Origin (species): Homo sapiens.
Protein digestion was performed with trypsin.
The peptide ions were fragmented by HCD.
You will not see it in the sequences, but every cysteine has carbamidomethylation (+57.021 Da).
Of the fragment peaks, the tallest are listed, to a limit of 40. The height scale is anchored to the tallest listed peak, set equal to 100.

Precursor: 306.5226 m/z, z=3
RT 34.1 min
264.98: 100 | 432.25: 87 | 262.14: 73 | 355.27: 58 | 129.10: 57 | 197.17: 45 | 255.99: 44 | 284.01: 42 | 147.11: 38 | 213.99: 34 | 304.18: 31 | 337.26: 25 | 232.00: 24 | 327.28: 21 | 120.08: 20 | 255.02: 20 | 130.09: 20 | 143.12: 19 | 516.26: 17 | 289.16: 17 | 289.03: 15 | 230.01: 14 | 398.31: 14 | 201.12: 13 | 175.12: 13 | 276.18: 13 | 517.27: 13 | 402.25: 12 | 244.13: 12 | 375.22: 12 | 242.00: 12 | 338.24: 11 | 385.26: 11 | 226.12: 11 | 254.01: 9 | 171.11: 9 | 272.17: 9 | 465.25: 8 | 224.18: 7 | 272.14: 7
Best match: KIIMGLDK, probability 0.99
PTMs: none
Molecular formula: C41H76N10O11S
Monoisotopic mass: 916.5416 Da
Intensity explained: 41%
Protein: Nuclear cap-binding protein subunit 2 (NCBP2, P52298)
Neutral mass: 916.546 Da
Explained peaks: y1 (147.11) | y2 (262.14) | y3 (375.22) | y4 (432.25) | b3 (355.27) | b5++ (272.17) | y1-H2O (129.10) | y1-NH3 (130.09) | y2-H2O (244.13) | b2-H2O (224.18) | b3-H2O (337.26) | a3 (327.28)